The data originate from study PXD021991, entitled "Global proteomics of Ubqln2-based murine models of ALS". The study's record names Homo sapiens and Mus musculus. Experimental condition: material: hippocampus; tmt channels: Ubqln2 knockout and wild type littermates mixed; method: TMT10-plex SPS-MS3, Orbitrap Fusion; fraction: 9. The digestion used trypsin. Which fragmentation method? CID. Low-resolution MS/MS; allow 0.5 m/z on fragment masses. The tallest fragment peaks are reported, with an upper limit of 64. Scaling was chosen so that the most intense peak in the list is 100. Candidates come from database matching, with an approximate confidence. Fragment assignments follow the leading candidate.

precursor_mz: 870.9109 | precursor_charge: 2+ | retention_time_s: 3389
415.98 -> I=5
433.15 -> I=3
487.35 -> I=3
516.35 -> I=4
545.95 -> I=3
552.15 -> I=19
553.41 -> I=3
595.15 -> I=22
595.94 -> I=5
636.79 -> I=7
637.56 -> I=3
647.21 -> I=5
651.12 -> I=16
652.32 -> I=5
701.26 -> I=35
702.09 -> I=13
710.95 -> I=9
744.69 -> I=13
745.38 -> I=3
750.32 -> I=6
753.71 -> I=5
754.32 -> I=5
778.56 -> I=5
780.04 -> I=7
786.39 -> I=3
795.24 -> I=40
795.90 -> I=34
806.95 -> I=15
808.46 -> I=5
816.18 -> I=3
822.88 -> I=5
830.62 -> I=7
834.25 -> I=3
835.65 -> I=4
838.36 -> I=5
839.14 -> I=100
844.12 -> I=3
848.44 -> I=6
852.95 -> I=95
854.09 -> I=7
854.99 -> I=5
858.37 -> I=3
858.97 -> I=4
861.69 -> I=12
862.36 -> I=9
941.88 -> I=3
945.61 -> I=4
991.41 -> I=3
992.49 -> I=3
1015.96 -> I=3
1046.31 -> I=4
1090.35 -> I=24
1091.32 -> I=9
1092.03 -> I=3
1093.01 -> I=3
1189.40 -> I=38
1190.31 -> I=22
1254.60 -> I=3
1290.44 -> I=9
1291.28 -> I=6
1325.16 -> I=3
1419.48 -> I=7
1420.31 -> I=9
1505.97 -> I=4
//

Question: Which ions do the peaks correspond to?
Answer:
415.98,b2
552.15,y5
647.21,b4
651.12,y6
750.32,y7
858.37,b6-H2O
861.69,precursor-H2O++
991.41,b7
1090.35,b8
1091.32,b8 M+1
1189.40,b9
1190.31,b9 M+1
1290.44,b10
1291.28,b10 M+1
1419.48,b11

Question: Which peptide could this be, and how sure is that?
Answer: [TMT6plex]-SVAC[Carbamidomethyl]QTDVVTESTD
Confidence: 0.99
Lower-ranked matches: none

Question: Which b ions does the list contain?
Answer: b2, b4, b7, b8, b9, b10 and b11.